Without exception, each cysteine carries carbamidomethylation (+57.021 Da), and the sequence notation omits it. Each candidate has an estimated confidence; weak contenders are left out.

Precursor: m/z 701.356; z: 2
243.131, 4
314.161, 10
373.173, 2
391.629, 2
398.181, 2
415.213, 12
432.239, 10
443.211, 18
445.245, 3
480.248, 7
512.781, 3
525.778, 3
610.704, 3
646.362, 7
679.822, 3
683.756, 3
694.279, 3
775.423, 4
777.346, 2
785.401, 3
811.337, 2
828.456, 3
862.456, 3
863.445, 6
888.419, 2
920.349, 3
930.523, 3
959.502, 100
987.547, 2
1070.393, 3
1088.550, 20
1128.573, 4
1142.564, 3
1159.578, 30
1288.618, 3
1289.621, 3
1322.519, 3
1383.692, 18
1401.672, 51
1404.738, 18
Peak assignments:
243.13,b2
415.21,y4-NH3
432.24,y4
443.21,b4
480.25,y9++
646.36,y6
775.42,y7
862.46,y8
959.50,y9
1088.55,y10
1142.56,y11-NH3
1159.58,y11
1288.62,y12
1289.62,y12 iso1
Potential peptides:
#1 IEAEPSETIGDLK (confidence 99%)
Modifications: none | Molecular formula: C60H100N14O24 | Monoisotopic mass: 1400.7035 Da | Intensity explained: 58% | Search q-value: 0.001 | Protein's organism: Periconia digitata | Peptide ends: one end was not made by the enzyme | Residues whose order the peaks leave open: T8-I9, G10-K13

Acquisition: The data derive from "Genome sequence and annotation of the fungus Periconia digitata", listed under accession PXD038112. Sample species: Periconia digitata. Mycelium ground in liquid nitrogen, sequential Tris/NaCl/urea/guanidine extraction, reduction, alkylation, trypsin digestion, C18 cleanup; nanoUHPLC timsTOF Pro PASEF DDA, Aurora C18 column, 57 min gradient. Conditions of this sample: strain: Y3 (CNCM I-4278); material: mycelium. Proteolytic enzyme: trypsin. Run on timsTOF Pro.